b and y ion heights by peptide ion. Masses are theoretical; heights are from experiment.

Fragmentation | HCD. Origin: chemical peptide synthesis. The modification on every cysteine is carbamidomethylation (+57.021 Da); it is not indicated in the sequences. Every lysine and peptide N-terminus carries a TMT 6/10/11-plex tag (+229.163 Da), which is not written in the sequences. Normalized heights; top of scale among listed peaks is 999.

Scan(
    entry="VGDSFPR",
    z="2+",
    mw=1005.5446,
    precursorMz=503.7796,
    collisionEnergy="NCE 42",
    mass_to_charge=np.array([506.272,501.287,588.319,175.119,272.172,329.239,735.387,678.321,386.260,419.240,621.299]),
    abundance=np.array([999,879,549,270,260,160,160,120,80,60,20]),
    ann=["y4","b3","b4","y1","y2","b1","b5","y6","b2","y3","y5"]
)

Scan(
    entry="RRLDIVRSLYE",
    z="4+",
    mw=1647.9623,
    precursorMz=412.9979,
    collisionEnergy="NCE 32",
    mass_to_charge=np.array([257.499,409.261,446.956,380.251,385.745,148.060,501.310,879.493,669.930,311.124,271.690,613.388,491.822,181.462,569.872,328.232,766.409]),
    abundance=np.array([999,959,679,669,440,430,310,210,140,80,70,60,50,40,40,30,30]),
    ann=["b4^3","b8^3","b9^3","b7^3","b4^2","y1","b10^3","y7","b9^2","y2","b2^2","b8^2","b6^2","b2^3","b7^2","b3^2","y6"]
)

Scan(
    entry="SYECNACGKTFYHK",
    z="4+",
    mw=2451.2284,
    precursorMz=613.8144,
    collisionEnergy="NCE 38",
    mass_to_charge=np.array([376.276,609.308,513.335,257.171,480.266,749.916,669.900,676.398,769.339,883.382,785.434,317.202,338.703,823.466,954.419,764.868,815.392,924.514,523.959,641.390,842.456,888.926,500.280,412.237,446.936,462.761,970.458,561.973,922.471,1114.449,1171.471]),
    abundance=np.array([999,929,859,609,599,470,420,360,330,250,180,170,130,120,110,90,80,70,60,60,60,60,50,30,30,30,30,20,20,10,10]),
    ann=["y1","b3","y2","y2^2","b2","y8^2","y7^2","y3","b4","b5","y9^2","b1","y3^2","y4","b6","b9^2","b10^2","y5","y9^3","y6^2","y10^2","b11^2","y8^3","y4^2","y7^3","y5^2","b12^2","y10^3","y11^2","b7","b8"]
)

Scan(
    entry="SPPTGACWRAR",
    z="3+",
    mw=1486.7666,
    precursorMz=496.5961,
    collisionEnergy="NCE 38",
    mass_to_charge=np.array([586.293,317.202,175.119,537.767,669.377,621.816,246.156,657.335,414.255,740.414,294.672,438.716,612.355,489.240,410.206,1074.526,900.445,374.687]),
    abundance=np.array([999,699,629,290,260,200,130,120,110,110,90,90,90,70,60,60,50,30]),
    ann=["y10^2","b1","y1","y9^2","b5","b9^2","y2","b10^2","b2","b6","y4^2","y7^2","b4","y8^2","y6^2","y9","b7","y5^2"]
)

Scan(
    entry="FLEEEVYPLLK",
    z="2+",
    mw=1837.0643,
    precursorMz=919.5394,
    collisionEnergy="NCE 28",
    mass_to_charge=np.array([699.497,976.519,1139.582,877.450,376.276,862.560,377.239,619.365,490.323,489.360,748.408,1349.719,961.628,1462.803,1348.756,1090.671,1219.714,1461.840,602.444,1236.635]),
    abundance=np.array([999,669,579,549,539,480,330,300,260,250,250,210,170,170,160,150,150,100,40,40]),
    ann=["y4","b6","b7","b5","y1","y5","b1","b3","b2","y2","b4","b9","y6","b10","y9","y7","y8","y10","y3","b8"]
)

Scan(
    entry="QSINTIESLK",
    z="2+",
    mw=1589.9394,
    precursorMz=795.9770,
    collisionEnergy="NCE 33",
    mass_to_charge=np.array([358.229,376.276,1033.609,1233.725,576.392,705.434,445.261,1015.562,773.435,672.388,558.345,818.518,919.566,1102.594,886.520,1146.693,1215.678,489.360]),
    abundance=np.array([999,959,829,819,809,769,709,699,659,619,460,460,400,400,390,290,290,280]),
    ann=["b1","y1","y7","y9","y3","y4","b2","b7","b5","b4","b3","y5","y6","b8","b6","y8","b9","y2"]
)

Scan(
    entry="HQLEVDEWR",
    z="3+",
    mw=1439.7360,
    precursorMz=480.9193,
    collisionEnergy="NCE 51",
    mass_to_charge=np.array([367.229,175.119,361.198,184.118,495.288,248.147,490.241,605.268,608.372,704.336]),
    abundance=np.array([999,410,340,310,280,140,110,50,20,20]),
    ann=["b1","y1","y2","b1^2","b2","b2^2","y3","y4","b3","y5"]
)

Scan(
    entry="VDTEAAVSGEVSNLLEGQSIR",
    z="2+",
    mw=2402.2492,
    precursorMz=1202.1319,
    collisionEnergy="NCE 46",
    mass_to_charge=np.array([444.266,674.356,745.393,175.119,816.430,329.239,560.315,545.313,915.498,288.203,375.235,689.358,1188.595,503.294,802.442,1002.531,1116.601,1215.669,1029.569,1059.552,1488.765,701.370,1401.733]),
    abundance=np.array([999,599,470,430,400,350,330,240,120,100,60,50,40,30,30,30,30,30,20,20,20,10,10]),
    ann=["b2","b4","b5","y1","b6","b1","y5","b3","b7","y2","y3","y6","b10","y4","y7","b8","y10","y11","y9","b9","y14","y13^2","y13"]
)

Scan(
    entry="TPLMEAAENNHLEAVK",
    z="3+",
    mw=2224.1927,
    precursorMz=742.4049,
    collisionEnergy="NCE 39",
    mass_to_charge=np.array([675.424,376.276,546.381,331.218,788.508,475.344,801.438,541.355,672.395,872.475,943.512,1300.641,1072.555,719.353,1186.598,463.287,925.567,840.417,775.895,712.888,875.935,947.998,1039.610,520.309,577.330,1153.653,641.851,842.930,899.472,1424.770]),
    abundance=np.array([999,789,659,609,599,410,380,310,290,270,200,180,160,120,110,100,90,50,40,30,30,30,30,20,20,20,10,10,10,10]),
    ann=["y4","y1","y3","b1","y5","y2","b5","b3","b4","b6","b7","b10","b8","b11^2","b9","y6^2","y6","b13^2","b12^2","y11^2","b14^2","y15^2","y7","y7^2","y8^2","y8","y9^2","y13^2","y14^2","y11"]
)

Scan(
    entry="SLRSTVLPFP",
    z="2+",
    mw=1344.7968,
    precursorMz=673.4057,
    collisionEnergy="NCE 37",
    mass_to_charge=np.array([542.340,493.813,615.874,116.071,986.620,437.271,873.536,263.139,360.192,387.737,1230.741,473.276,774.467,317.202,430.286]),
    abundance=np.array([999,679,490,410,370,180,170,120,110,100,80,30,30,20,10]),
    ann=["b8^2","b7^2","b9^2","y1","b7","b6^2","b6","y2","y3","b5^2","b9","y4","b5","b1","b2"]
)

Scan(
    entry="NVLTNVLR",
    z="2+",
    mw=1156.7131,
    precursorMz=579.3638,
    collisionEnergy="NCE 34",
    mass_to_charge=np.array([175.119,771.456,870.525,344.213,556.366,443.282,715.446,983.609,814.515,657.413,602.362,288.203,501.314,387.271]),
    abundance=np.array([999,559,500,320,320,310,260,240,210,160,130,50,40,30]),
    ann=["y1","b5","b6","b1","b3","b2","y6","b7","y7","b4","y5","y2","y4","y3"]
)

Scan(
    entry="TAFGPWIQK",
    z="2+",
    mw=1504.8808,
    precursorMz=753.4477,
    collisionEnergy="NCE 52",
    mass_to_charge=np.array([331.218,402.255,606.345,549.323,376.276,504.334,617.418,588.342,703.398]),
    abundance=np.array([999,699,260,240,230,130,40,10,10]),
    ann=["b1","b2","b4","b3","y1","y2","y3","y8^2","b5"]
)